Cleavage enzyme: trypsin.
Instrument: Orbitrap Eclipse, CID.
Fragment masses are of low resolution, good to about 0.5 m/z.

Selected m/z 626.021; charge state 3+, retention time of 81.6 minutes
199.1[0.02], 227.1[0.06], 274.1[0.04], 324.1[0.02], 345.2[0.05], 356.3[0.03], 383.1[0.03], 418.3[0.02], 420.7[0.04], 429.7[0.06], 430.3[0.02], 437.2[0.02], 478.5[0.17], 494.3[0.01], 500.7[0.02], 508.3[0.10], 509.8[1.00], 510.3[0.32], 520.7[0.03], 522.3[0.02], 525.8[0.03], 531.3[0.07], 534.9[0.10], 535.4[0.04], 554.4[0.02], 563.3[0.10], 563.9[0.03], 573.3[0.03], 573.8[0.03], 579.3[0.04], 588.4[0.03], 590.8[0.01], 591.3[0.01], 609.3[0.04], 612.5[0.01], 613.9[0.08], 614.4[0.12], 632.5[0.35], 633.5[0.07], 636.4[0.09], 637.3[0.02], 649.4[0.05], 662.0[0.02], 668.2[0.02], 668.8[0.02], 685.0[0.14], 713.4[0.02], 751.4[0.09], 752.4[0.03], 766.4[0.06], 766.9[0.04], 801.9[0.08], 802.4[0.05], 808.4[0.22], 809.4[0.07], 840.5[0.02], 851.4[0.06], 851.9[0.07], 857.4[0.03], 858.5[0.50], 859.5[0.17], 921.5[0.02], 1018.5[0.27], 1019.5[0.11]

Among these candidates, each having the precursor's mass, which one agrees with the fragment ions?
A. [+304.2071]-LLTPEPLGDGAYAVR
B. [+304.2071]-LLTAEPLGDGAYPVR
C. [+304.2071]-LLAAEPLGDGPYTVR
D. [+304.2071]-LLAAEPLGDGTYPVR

Candidate A. Counting the matched b and y ions gives 15 for A, 6 for B, 4 for C and 4 for D.

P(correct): 0.99
Ions assigned:
274.1  y2
345.2  y3
418.3  b1
478.5  b6++
508.3  y4
509.8  y10++
525.8  b7-H2O++
531.3  b2
534.9  b7++
563.3  b8++
579.3  y5
613.9  y12-H2O++
614.4  b3-H2O
632.5  b3
633.5  b3 isotope
636.4  y6
637.3  y6 isotope
649.4  b10++
685.0  b11++
751.4  y7
752.4  y7 isotope
766.4  b12++
801.9  b13++
808.4  y8
809.4  y8 isotope
840.5  b5-H2O
851.4  b14++
858.5  b5
859.5  b5 isotope
921.5  y9
1018.5  y10
1019.5  y10 isotope